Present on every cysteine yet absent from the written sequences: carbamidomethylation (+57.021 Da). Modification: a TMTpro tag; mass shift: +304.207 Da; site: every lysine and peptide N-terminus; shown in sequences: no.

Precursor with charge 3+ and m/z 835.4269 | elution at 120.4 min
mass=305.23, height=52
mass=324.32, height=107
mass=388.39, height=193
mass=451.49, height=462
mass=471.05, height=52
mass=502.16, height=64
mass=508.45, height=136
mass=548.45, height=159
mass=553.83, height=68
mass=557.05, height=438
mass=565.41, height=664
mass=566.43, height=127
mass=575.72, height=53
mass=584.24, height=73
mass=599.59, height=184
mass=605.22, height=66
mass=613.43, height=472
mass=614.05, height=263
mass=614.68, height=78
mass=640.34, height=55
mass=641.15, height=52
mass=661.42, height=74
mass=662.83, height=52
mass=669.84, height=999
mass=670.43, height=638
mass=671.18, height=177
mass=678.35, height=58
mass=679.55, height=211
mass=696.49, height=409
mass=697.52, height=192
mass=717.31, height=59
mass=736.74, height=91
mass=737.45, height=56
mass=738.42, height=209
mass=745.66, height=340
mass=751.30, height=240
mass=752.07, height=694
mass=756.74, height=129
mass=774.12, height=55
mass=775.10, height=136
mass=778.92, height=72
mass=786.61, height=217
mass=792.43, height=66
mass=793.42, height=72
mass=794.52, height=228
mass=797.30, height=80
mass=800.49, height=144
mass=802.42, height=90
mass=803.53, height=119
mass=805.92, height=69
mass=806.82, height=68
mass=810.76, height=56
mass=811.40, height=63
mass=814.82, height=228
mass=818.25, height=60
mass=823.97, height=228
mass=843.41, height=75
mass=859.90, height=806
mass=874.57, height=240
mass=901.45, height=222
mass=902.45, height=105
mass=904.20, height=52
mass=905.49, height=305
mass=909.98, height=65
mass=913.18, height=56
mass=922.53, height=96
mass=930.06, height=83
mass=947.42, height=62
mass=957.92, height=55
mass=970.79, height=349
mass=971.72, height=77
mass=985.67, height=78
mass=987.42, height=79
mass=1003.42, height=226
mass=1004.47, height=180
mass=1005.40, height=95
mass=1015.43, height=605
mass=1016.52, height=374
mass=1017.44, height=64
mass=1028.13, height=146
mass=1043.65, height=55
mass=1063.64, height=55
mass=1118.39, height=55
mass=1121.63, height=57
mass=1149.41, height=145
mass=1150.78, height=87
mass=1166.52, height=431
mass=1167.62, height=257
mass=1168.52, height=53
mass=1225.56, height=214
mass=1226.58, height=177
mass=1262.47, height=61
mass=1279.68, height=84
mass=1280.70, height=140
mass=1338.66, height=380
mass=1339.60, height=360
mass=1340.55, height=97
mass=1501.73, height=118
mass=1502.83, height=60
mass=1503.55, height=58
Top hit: SSCVYNPIIYCFMNK (0.99)
PTMs: only the fixed ones
Chemical formula: C100[13C]14H176N22[15N]4O30S3
Calculated mass: 2503.2559 Da
Precursor error: +1.2 ppm
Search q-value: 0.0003
Measured neutral mass: 2503.259 Da
Fragment assignments:
m/z 508.45: b6^2+
m/z 557.05: b7^2+
m/z 565.41: y2
m/z 566.43: y2 13C
m/z 613.43: b8^2+
m/z 640.34: y7^2+
m/z 669.84: b9^2+
m/z 678.35: y3-18
m/z 696.49: y3
m/z 697.52: y3 13C
m/z 738.42: b4
m/z 745.66: y9^2+
m/z 751.30: b10^2+
m/z 802.42: y10^2+
m/z 843.41: y4
m/z 901.45: b5
m/z 902.45: b5 13C
m/z 970.79: b13^2+
m/z 987.42: a6
m/z 1003.42: y5
m/z 1004.47: y5 13C
m/z 1015.43: b6
m/z 1016.52: b6 13C
m/z 1149.41: y6-17
m/z 1166.52: y6
m/z 1167.62: y6 13C
m/z 1225.56: b8
m/z 1226.58: b8 13C
m/z 1279.68: y7
m/z 1338.66: b9
m/z 1339.60: b9 13C
m/z 1501.73: b10
m/z 1502.83: b10 13C

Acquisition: The analysed material came from Mus musculus. Experimental condition: material: retina; mixed conditions: nine mouse strains at 4, 12 and 18 months, both sexes, plus pooled carrier channel. The protease used was trypsin. Instrument: Orbitrap Eclipse, CID. Fragment tolerance: 0.5 m/z.